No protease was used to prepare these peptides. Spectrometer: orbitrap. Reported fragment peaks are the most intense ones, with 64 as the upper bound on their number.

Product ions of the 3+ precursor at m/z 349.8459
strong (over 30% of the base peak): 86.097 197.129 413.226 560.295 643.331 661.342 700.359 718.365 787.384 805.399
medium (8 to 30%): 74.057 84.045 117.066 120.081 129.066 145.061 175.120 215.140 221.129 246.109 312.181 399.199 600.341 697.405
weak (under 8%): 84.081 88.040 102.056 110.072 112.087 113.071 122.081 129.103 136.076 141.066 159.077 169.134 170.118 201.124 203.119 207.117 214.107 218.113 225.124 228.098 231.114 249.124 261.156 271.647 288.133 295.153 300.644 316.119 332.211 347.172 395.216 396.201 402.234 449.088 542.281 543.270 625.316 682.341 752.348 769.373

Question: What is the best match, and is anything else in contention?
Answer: EISGTFTHR, very high, 99%

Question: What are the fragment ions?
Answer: 84.045 = imm E-H2O, 86.097 = imm L/I, 102.056 = a1+, 110.072 = imm H, 112.087 = imm R-NH3, 117.066 = int. SG-CO, 120.081 = imm F, 141.066 = int. GT-H2O, 145.061 = int. SG, 159.077 = int. GT, 175.120 = y1+, 201.124 = int. IS, 207.117 = y3++, 215.140 = a2+, 221.129 = int. TF-CO, 225.124 = b2-H2O+, 228.098 = int. SGT-H2O, 231.114 = int. TF-H2O, 246.109 = int. SGT, 249.124 = int. TF, 271.647 = y4-H2O++, 295.153 = y2-NH3+, 312.181 = y2+, 395.216 = y3-H2O+, 396.201 = y3-NH3+, 413.226 = y3+, 542.281 = y4-H2O+, 543.270 = y4-NH3+, 560.295 = y4+, 643.331 = y5-H2O+, 661.342 = y5+, 700.359 = y6-H2O+, 718.365 = y6+, 787.384 = y7-H2O+, 805.399 = y7+

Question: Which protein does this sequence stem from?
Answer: AP-2 complex subunit beta (AP2B1, P63010), residues 724 to 732.

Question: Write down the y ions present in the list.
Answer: y1, y2, y3, y4, y5, y6 and y7.

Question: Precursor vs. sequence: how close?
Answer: The computed m/z is 349.8454; the error is therefore +1.3 ppm.